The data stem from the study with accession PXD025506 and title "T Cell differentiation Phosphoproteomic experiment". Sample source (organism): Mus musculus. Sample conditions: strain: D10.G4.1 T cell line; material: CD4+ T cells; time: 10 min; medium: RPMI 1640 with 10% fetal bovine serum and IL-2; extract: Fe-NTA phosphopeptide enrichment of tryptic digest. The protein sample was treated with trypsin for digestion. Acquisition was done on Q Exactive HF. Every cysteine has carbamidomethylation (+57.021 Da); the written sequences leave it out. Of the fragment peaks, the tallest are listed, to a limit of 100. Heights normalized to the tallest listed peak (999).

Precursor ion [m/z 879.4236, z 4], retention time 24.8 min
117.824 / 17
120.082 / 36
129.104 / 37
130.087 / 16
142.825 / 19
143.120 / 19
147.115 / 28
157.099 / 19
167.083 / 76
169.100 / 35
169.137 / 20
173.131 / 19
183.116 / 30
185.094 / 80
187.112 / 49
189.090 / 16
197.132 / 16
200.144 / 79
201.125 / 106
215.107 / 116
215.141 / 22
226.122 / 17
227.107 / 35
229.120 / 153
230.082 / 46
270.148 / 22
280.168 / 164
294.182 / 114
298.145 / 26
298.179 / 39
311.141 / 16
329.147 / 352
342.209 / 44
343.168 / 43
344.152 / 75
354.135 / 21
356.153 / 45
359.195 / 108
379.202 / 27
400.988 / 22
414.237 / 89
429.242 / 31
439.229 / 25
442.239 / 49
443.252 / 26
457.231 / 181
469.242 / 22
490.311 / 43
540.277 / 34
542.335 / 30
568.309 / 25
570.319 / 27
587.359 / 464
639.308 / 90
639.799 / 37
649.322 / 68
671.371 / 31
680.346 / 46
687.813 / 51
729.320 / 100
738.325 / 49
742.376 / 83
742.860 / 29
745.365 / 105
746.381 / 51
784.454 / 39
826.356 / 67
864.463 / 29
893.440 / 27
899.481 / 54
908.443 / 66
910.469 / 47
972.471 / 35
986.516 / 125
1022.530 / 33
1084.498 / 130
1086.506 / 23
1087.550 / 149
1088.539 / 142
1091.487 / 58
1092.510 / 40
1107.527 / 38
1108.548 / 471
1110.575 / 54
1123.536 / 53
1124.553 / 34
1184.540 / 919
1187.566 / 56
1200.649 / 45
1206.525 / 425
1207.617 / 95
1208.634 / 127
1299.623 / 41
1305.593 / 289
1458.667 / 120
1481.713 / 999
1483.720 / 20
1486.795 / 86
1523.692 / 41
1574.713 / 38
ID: VDNLPEELVRSAEDVS[+79.9663]TVPSLPDNQFSHPDK
Match confidence: tentative
Close rivals: VDNLPEELVRS[+79.9663]AEDVSTVPSLPDNQFSHPDK (doubtful); VDNLPEELVRSAEDVST[+79.9663]VPSLPDNQFSHPDK (doubtful)
The site of the modification is ambiguous.
Observed mass: 3513.665 Da
Peak identities for the first candidate:
| m/z | ion |
|---|---|
| 120.082 | immonium F |
| 129.104 | y1-H2O |
| 130.087 | y1-NH3 |
| 147.115 | y1 |
| 187.112 | a2 |
| 215.107 | b2 |
| 280.168 | internal-TVP-H2O |
| 298.179 | internal-TVP |
| 311.141 | b3-H2O |
| 329.147 | b3 |
| 342.209 | internal-ELV |
| 343.168 | internal-DNL |
| 344.152 | internal-EDV |
| 356.153 | internal-PEE |
| 359.195 | y3 |
| 414.237 | a4 |
| 442.239 | b4 |
| 568.309 | internal-PEELV |
| 649.322 | y11^2 |
| 893.440 | b8-NH3 |
| 910.469 | b8 |
| 972.471 | y8 |
| 1123.536 | b30^3 |
| 1184.540 | y10 |
| 1481.713 | y13 |